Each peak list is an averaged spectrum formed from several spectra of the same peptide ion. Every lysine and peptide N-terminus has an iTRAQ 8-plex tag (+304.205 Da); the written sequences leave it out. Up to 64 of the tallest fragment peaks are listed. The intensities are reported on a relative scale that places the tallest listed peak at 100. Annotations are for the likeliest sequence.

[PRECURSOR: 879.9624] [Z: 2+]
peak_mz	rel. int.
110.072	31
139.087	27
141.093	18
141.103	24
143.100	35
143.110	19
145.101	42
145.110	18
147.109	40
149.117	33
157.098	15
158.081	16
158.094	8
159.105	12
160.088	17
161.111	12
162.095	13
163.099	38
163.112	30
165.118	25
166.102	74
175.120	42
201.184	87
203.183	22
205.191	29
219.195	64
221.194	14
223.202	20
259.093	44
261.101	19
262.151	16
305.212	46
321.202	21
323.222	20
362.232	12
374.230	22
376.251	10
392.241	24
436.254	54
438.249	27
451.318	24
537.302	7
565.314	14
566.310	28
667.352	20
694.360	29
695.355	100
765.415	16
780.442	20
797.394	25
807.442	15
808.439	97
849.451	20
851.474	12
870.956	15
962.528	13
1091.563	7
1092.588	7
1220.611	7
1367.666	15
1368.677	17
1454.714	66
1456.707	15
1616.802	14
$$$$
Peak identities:
175.120	y1
262.151	y2
849.451	y8
962.528	y9
1091.563	y10
1220.611	y11
1367.666	y12
392.241	b1
797.394	b4
158.094	y1-17
870.956	precursor-18^2+
305.212	whole tag
1368.677	y12 isotope
Suggested sequence: SFEEIGTSTLQSR
How sure: 90%
Alternative assignments: n/a
Mods: only the fixed ones | Formula: C68[13C]7H123N20[15N]O27 | Monoisotopic mass: 1757.9102 Da | Matched intensity: 15% | Protein match: Molybdenum cofactor biosynthesis protein B (moaB, P0AEZ9) | Residues: 110-122 | Protein's organism: Escherichia coli | Order not shown by the fragments: G6-Q11

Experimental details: Organism: Escherichia coli. The spectra were recorded with HCD fragmentation.